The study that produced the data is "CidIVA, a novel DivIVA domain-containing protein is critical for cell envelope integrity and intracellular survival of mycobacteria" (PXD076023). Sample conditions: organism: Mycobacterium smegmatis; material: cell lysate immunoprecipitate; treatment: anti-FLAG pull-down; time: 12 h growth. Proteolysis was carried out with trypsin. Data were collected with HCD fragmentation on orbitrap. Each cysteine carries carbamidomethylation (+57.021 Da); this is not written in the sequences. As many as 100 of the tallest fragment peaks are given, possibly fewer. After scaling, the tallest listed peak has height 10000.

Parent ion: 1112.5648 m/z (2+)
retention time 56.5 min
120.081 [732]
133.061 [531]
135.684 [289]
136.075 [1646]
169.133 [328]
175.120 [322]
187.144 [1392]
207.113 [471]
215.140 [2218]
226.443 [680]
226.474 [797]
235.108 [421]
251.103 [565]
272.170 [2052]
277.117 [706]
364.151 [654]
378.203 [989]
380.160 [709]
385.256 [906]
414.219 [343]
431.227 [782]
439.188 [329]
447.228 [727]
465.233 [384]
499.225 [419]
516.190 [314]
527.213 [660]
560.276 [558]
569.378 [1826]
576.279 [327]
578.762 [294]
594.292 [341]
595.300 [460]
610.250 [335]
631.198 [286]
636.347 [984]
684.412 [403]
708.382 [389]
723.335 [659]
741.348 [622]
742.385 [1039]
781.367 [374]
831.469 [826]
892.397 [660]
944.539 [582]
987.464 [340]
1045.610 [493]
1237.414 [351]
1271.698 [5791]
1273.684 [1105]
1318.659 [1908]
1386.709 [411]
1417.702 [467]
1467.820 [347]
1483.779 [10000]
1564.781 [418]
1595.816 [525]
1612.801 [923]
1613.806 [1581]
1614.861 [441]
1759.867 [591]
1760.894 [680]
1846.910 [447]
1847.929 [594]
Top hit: TLYSFEPDPETLFDALLPR
ID confidence: almost certain
Bonds covered: 15 of 18; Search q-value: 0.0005; Observed mass: 2223.115 Da
Interpreted peaks:
y1+	175.120
y2+	272.170
y3+	385.256
y5+	569.378
y6+	684.412
y7+	831.469
y8+	944.539
y9+	1045.610
y11+	1271.698
y11++	636.347
y12+	1386.709
y13+	1483.779
y13++	742.385
y14+	1612.801
y15+	1759.867
y16+	1846.910
b2+	215.140
b3+	378.203
b4+	465.233
b6+	741.348
y14-NH3+	1595.816
b4-H2O+	447.228
b5-H2O+	594.292
b6-H2O+	723.335
a2+	187.144
int SF-CO	207.113
int SF	235.108
int YS	251.103
int FE	277.117
int SFE	364.151
int YSFE	527.213
Imm-F	120.081
Imm-Y	136.075
y14+ M+1	1613.806
y16+ M+1	1847.929